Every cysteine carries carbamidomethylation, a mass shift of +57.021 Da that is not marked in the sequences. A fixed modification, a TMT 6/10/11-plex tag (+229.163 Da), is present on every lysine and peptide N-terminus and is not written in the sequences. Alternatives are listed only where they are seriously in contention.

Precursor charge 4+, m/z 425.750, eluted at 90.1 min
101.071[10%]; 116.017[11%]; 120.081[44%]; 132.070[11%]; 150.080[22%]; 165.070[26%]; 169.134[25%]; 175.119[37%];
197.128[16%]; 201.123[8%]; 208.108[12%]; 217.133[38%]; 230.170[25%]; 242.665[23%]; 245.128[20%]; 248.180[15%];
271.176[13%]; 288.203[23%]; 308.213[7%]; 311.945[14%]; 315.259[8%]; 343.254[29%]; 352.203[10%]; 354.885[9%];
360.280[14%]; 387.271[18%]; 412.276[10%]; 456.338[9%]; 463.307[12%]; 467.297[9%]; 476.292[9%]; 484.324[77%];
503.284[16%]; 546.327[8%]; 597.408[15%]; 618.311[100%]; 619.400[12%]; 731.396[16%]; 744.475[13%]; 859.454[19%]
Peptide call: LCDIQPFLPVLR
Estimated probability: 99%
Modified residues: only the fixed ones
Molecular formula: C76[13C]4H131N18[15N]O19S
Calculated monoisotopic mass: 1698.9694 Da
Cleavages seen: 11 of 11
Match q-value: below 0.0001
Peak labels:
| m/z | ion |
|---|---|
| 175.12 | y1 |
| 288.20 | y2 |
| 387.27 | y3 |
| 484.32 | y4 |
| 242.67 | y4²⁺ |
| 597.41 | y5 |
| 744.48 | y6 |
| 343.25 | b1 |
| 503.28 | b2 |
| 618.31 | b3 |
| 731.40 | b4 |
| 859.45 | b5 |
| 271.18 | y2-NH3 |
| 467.30 | y4-NH3 |
| 315.26 | a1 |
| 169.13 | internal PV-CO |
| 197.13 | internal PV |
| 217.13 | internal PF-CO |
| 245.13 | internal PF |
| 101.07 | Imm-Q |
| 120.08 | Imm-F |
| 230.17 | whole tag |

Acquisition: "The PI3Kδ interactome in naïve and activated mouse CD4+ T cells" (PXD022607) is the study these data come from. Sample from Mus musculus. Peptides were produced with trypsin as the protease. Run on Q Exactive Plus, fragmented with HCD.